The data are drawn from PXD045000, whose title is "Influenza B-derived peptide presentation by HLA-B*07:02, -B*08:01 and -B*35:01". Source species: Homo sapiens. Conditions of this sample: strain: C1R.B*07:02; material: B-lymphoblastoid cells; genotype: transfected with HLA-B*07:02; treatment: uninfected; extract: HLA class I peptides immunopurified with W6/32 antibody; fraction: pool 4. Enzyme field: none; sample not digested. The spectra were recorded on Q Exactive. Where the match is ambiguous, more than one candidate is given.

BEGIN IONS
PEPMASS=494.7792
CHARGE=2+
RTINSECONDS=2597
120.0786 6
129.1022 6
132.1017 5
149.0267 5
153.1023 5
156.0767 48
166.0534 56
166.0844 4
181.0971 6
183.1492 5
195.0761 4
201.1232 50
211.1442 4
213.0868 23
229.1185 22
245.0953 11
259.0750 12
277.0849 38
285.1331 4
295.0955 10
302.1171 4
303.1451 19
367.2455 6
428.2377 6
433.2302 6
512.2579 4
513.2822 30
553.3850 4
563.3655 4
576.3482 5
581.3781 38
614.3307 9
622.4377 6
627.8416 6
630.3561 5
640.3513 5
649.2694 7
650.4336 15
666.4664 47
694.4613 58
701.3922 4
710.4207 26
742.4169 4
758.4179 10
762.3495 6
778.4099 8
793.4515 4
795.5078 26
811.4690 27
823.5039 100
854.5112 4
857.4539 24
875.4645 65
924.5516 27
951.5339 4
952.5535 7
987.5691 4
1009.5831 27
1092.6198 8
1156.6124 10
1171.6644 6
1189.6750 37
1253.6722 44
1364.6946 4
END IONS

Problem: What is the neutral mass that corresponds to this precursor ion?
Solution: By the relation M = (m/z − 1.00728) × 2, M is 987.544 Da.

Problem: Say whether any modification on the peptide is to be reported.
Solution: Yes, the peptide is modified: oxidation on M8.

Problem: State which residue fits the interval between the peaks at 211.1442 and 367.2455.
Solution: A difference of 156.1013 is observed; it matches arginine (R), residue mass 156.1011.

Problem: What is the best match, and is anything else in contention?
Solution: IPRITIEM[+15.9949]
Match confidence: secure
Alternatives: none close

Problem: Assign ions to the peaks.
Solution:
- 166.0534: y1
- 183.1492: a2
- 211.1442: b2
- 277.0849: y2-H2O
- 295.0955: y2
- 367.2455: b3
- 553.3850: a5
- 563.3655: b5-H2O
- 581.3781: b5
- 666.4664: a6
- 694.4613: b6
- 710.4207: int(PRITIE)
- 778.4099: y6
- 795.5078: a7
- 811.4690: y7-CH4SO
- 823.5039: b7
- 857.4539: y7-H2O
- 875.4645: y7

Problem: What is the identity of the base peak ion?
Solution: The ion b7 accounts for m/z 823.5039: the first 7 residues (IPRITIE), charge 1+.